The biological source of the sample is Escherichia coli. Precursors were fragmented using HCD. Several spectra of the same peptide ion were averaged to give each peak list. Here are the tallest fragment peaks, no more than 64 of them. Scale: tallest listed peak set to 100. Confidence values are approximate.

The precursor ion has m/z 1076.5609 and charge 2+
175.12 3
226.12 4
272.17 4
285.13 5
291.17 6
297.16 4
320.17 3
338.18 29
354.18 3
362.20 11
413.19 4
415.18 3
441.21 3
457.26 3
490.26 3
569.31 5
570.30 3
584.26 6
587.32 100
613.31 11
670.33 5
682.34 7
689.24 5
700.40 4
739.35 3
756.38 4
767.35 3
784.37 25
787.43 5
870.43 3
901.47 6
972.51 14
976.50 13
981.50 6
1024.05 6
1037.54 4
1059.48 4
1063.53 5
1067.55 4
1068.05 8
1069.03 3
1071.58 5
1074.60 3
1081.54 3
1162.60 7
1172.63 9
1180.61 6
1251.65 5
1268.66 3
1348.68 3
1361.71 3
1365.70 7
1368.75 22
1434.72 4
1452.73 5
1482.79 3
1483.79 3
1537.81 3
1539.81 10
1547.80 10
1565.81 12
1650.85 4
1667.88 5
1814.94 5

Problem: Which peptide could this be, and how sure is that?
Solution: TVHFQGNPVTVANSIPQAGSK
Est. probability: 99%
Also possible: -

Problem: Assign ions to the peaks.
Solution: 226.12 -> internal PQ, 285.13 -> internal HF, 291.17 -> y3+, 297.16 -> internal PQA, 320.17 -> b3-H2O+, 338.18 -> b3+, 354.18 -> internal PQAG, 362.20 -> y4+, 413.19 -> internal HFQ, 441.21 -> internal PQAGS, 490.26 -> y5+, 569.31 -> y6-H2O+, 587.32 -> y6+, 613.31 -> b5+, 670.33 -> b6+, 700.40 -> y7+, 756.38 -> a7+, 767.35 -> b7-NH3+, 784.37 -> b7+, 787.43 -> y8+, 901.47 -> y9+, 972.51 -> y10+, 976.50 -> y19++, 1063.53 -> b10-H2O+, 1067.55 -> prec-H2O++, 1068.05 -> prec-NH3++, 1071.58 -> y11+, 1081.54 -> b10+, 1162.60 -> b11-H2O+, 1172.63 -> y12+, 1180.61 -> b11+, 1251.65 -> b12+, 1348.68 -> b13-NH3+, 1365.70 -> b13+, 1368.75 -> y14+, 1434.72 -> b14-H2O+, 1452.73 -> b14+, 1482.79 -> y15+, 1483.79 -> y15+ isotope, 1537.81 -> a15+, 1539.81 -> y16+, 1547.80 -> b15-H2O+, 1565.81 -> b15+, 1650.85 -> y17-NH3+, 1667.88 -> y17+, 1814.94 -> y18+

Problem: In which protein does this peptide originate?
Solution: Thiol peroxidase (tpx, P0A862), residues 4 to 24.

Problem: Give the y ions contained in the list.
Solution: y3, y4, y5, y6, y7, y8, y9, y10, y11, y12, y14, y15, y16, y17, y18 and y19.

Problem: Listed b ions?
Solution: b3, b5, b6, b7, b10, b11, b12, b13, b14 and b15.